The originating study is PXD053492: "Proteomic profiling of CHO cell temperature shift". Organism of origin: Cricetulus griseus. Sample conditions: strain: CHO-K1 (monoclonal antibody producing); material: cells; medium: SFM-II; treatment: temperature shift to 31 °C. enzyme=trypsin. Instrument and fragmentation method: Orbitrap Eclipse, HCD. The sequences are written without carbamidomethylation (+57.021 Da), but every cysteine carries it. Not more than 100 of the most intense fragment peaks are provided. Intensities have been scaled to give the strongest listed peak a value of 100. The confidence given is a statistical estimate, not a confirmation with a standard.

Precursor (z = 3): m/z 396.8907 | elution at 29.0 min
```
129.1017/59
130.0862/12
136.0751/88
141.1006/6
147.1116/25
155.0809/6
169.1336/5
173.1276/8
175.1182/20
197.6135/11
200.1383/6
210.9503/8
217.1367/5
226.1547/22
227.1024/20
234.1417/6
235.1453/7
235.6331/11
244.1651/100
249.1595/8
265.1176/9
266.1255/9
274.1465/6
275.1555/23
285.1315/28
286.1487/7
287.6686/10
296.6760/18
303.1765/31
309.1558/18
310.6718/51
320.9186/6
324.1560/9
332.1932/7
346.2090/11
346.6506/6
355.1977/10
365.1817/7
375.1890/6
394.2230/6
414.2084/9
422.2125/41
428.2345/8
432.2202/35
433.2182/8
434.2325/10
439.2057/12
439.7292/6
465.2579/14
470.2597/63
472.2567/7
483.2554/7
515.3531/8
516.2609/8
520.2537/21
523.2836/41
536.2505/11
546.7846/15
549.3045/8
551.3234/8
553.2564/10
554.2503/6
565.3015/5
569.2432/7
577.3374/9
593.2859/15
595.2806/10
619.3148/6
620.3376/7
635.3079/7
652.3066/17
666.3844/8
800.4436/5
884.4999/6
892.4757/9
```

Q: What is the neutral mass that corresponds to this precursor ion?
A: Computed: 1187.650 Da. Method: (m/z − 1.00728) × 3.

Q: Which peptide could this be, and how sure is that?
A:
1. APKPEPVPEPK	0.99

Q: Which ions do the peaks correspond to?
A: 147.1116 = y1 +K; 244.1651 = y2 +P; 470.2597 = y4 +PE; 235.6331 = y4^2; 666.3844 = y6 +PV; 892.4757 = y8 +PE; 523.2836 = b5; 620.3376 = b6 +P; 310.6718 = b6^2; 129.1017 = y1-H2O; 130.0862 = y1-NH3; 226.1547 = y2-H2O; 355.1977 = y3-H2O; 551.3234 = y5-H2O; 141.1006 = a2; 324.1560 = int(PEP); 549.3045 = int(PKPEP)

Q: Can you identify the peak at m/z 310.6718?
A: The ion observed at m/z 310.6718 is b6^2. It represents the first 6 residues (APKPEP), charge 2+.

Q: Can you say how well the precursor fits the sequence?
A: Against the calculated m/z of 396.8923, the error is -4.0 ppm.

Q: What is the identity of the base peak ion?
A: The m/z 244.1651 peak is y2, meaning the last 2 residues (PK), charge 1+.

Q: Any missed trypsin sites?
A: None present.